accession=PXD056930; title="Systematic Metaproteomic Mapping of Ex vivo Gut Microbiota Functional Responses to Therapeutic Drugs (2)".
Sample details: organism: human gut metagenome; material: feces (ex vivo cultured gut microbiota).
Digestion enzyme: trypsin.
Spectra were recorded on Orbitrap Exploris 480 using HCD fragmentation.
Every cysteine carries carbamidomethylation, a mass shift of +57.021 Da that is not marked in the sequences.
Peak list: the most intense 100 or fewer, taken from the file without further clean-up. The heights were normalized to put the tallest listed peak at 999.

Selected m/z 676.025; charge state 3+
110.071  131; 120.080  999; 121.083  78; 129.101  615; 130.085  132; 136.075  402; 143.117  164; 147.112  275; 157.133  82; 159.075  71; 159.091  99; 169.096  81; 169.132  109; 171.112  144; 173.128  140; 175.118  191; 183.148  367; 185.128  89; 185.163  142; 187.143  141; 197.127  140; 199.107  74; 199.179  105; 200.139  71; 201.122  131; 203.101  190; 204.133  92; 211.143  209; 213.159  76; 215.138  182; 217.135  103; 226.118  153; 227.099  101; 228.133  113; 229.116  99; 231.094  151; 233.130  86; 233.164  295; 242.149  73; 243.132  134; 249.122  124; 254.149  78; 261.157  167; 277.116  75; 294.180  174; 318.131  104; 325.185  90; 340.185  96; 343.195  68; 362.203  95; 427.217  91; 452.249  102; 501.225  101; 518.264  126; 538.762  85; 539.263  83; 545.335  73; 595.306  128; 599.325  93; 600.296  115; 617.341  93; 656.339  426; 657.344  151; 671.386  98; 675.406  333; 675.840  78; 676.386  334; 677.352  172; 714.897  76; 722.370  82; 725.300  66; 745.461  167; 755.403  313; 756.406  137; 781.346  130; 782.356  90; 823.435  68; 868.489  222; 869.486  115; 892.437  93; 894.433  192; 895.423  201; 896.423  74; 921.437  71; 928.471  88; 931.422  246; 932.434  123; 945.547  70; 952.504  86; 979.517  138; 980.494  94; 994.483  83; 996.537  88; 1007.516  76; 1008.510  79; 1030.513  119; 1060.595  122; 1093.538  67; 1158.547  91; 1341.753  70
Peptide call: TESLKEGDAVQLVGFGTFK - 0.99
Mods: none | Calculated mass: 2025.0419 Da | Bonds covered: 11 of 18 | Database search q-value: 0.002 | Peptide ends: one end was not made by the enzyme
Ion assignments: 147.112 y1+ | 294.180 y2+ | 452.249 y4+ | 599.325 y5+ | 656.339 y6+ | 755.403 y7+ | 868.489 y8+ | 996.537 y9+ | 231.094 b2+ | 318.131 b3+ | 931.422 b9+ | 1030.513 b10+ | 1158.547 b11+ | 129.101 y1-H2O+ | 130.085 y1-NH3+ | 979.517 y9-NH3+ | 203.101 a2+ | 120.080 F immonium | 121.083 F immonium isotope | 657.344 y6+ isotope | 756.406 y7+ isotope | 869.486 y8+ isotope